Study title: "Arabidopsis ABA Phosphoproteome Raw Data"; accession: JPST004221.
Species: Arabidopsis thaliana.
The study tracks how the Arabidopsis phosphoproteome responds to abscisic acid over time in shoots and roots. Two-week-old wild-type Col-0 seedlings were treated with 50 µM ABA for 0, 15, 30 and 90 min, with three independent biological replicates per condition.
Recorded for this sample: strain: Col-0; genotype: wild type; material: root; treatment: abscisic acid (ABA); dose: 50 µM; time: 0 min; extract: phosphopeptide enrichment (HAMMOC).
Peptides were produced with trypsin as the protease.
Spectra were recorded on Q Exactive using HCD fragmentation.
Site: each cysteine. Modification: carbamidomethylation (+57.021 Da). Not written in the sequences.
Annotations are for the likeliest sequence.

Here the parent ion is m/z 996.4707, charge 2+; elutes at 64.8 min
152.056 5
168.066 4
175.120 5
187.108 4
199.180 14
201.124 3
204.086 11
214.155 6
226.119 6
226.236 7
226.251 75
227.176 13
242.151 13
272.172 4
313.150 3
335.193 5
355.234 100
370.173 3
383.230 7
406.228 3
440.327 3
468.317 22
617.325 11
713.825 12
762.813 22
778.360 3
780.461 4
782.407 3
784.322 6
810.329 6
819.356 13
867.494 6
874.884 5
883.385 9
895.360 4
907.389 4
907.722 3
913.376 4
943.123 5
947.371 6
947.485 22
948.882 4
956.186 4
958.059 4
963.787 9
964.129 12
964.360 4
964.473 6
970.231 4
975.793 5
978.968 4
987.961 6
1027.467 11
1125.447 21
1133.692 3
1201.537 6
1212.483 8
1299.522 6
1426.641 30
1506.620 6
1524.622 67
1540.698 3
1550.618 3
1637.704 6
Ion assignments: 335.193 y3 +STK, 406.228 y4 +A, 617.325 y6 +PN, 784.322 y7 +S(+79.97), 1125.447 y10 +PDE, 1212.483 y11 +S, 1299.522 y12 +S, 1524.622 y14 +PQ, 762.813 y14++, 1637.704 y15 +L, 819.356 y15++, 883.385 y16++ +Q, 227.176 b2 +II, 355.234 b3 +Q, 468.317 b4 +L, 780.461 b7 +PQS, 867.494 b8 +S, 895.360 y8-H2O, 1027.467 y10-H3PO4, 1201.537 y12-H3PO4, 1426.641 y14-H3PO4, 1506.620 y14-H2O, 713.825 y14-H3PO4++, 199.180 a2, 947.485 prec-H3PO4++, 987.961 prec-NH3++, 214.155 internal IQ-CO, 226.119 internal PQ, 242.151 internal IQ, 313.150 internal PQS, 370.173 internal PNAS
Peptide call: IIQLPQSSPDES(+79.97)PNASTK (99%)
Modified residues: phosphorylation on S12
Monoisotopic mass: 1990.9249 Da
Mass error: +1.0 ppm
Explained intensity: 67%
Cleavages seen: 10 of 17
Measured neutral mass: 1990.927 Da
Order taken from the database: P5-Q6, P9-E11, P13-N14, S16-K18